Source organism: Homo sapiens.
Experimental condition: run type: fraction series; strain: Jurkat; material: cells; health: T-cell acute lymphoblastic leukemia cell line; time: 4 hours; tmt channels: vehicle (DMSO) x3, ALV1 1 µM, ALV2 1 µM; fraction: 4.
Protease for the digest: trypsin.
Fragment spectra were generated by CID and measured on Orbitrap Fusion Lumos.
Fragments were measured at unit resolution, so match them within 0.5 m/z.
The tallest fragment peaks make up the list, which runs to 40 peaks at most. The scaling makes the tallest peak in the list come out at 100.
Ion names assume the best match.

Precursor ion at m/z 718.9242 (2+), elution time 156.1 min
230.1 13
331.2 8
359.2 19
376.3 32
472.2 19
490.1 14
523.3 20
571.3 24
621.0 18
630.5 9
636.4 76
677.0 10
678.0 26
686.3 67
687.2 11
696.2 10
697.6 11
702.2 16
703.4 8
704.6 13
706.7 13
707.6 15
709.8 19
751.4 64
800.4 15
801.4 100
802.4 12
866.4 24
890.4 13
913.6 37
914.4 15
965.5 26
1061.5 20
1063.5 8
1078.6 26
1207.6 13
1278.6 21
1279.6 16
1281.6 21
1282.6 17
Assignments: y1+ 376.3; y2+ 523.3; y3+ 636.4; y4+ 751.4; y5+ 866.4; y6+ 965.5; y7+ 1078.6; b1+ 359.2; b2+ 472.2; b3+ 571.3; b4+ 686.3; b5+ 801.4; b7+ 1061.5; a1+ 331.2; precursor-H2O++ 709.8; b4+ isotope 687.2; b5+ isotope 802.4
Hits:
- (tmt)-ELVDDLFK(tmt): almost certain
Monoisotopic mass: 1435.8328 Da
Mass error: +0.7 ppm
Matched intensity: 62%
Bond coverage: 7 of 7
From protein: NSFL1 cofactor p47 (NSFL1C, Q9UNZ2)
Residues: 117-124
Species: Homo sapiens
Neutral mass: 1435.834 Da
Termini: one end was not made by the enzyme
Order not fixed by the main ion series: none